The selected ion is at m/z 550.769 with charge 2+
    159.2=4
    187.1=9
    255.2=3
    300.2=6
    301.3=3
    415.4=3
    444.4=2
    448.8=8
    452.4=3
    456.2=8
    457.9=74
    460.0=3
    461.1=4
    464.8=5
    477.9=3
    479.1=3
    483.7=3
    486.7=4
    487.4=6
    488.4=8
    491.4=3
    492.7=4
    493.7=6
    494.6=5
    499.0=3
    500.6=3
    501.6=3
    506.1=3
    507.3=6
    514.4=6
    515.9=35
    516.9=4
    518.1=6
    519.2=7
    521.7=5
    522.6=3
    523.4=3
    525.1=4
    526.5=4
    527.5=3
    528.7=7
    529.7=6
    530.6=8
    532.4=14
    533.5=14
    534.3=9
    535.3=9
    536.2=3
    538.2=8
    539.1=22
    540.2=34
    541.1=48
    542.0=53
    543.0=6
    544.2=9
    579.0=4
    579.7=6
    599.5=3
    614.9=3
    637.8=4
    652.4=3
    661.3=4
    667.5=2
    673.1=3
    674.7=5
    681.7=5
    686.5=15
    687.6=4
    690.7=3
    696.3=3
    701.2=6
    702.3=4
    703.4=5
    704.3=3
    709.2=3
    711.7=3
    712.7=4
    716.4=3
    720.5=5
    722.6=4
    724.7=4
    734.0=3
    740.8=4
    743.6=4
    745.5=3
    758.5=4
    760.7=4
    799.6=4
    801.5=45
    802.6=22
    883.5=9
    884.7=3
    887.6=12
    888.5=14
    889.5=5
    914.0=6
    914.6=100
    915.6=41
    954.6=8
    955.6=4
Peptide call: SVIDSM[Oxidation]AYAK (99%)
PTMs: oxidation on M6
Explained intensity: 44%
Backbone bonds with an ion: 8 of 9
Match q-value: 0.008
Order not shown by the fragments: S1-V2
Peaks accounted for: 914.6 is y8; 457.9 is y8++; 542.0 is p-H2O++; 801.5 is y7; 915.6 is y8 iso1; 802.6 is y7 iso1; 686.5 is y6; 187.1 is b2; 883.5 is b8; 954.6 is b9; 720.5 is b7; 687.6 is y6 iso1; 159.2 is a2; 955.6 is b9 iso1; 415.4 is b4; 599.5 is y5; 884.7 is b8 iso1; 452.4 is y4

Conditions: The sample was obtained from Selaginella moellendorffii. Recorded for this sample: run type: fraction series; material: green tissue; extract: native protein extract, size exclusion chromatography; fraction: SEC fraction 26. Proteolytic enzyme: trypsin. Acquisition instrument: Orbitrap Fusion Lumos. Low-resolution MS/MS; allow 0.5 m/z on fragment masses.